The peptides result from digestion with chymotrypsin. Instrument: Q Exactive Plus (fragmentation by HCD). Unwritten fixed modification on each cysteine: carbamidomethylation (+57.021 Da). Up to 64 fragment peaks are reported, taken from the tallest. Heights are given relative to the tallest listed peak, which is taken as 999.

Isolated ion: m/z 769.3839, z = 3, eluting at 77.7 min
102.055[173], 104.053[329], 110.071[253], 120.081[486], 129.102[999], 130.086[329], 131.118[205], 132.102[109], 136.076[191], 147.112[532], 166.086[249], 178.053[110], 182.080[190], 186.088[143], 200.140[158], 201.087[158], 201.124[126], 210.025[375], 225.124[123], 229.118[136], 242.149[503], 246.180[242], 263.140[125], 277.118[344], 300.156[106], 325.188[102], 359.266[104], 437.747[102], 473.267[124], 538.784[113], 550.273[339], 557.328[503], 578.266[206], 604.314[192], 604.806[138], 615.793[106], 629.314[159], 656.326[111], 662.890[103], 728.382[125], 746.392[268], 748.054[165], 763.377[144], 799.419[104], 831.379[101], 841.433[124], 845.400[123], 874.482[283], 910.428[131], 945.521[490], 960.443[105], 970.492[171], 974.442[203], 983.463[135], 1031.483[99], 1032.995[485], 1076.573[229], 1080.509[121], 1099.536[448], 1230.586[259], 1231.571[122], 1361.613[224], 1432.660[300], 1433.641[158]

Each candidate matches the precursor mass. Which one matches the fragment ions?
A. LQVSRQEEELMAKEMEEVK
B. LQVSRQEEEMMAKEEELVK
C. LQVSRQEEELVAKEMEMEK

Choice B, LQVSRQEEEMMAKEEELVK. b and y ions matched to peaks: 10 for A, 24 for B and 9 for C.

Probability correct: 99%
Labelled peaks: {"147.112": "y1", "246.180": "y2", "359.266": "y3", "746.392": "y6", "874.482": "y7", "437.747": "y7 2+", "945.521": "y8", "473.267": "y8 2+", "1076.573": "y9", "538.784": "y9 2+", "604.314": "y10 2+", "983.463": "y16 2+", "1032.995": "y17 2+", "242.149": "b2", "970.492": "b8", "1099.536": "b9", "550.273": "b9 2+", "1230.586": "b10", "615.793": "b10 2+", "1361.613": "b11", "1432.660": "b12", "845.400": "b14 2+", "974.442": "b16 2+", "1080.509": "b18 2+", "129.102": "y1-H2O", "130.086": "y1-NH3", "728.382": "y6-H2O", "225.124": "b2-NH3", "763.377": "precursor-H2O 3+", "200.140": "int. AK", "102.055": "Imm-E", "104.053": "Imm-M"}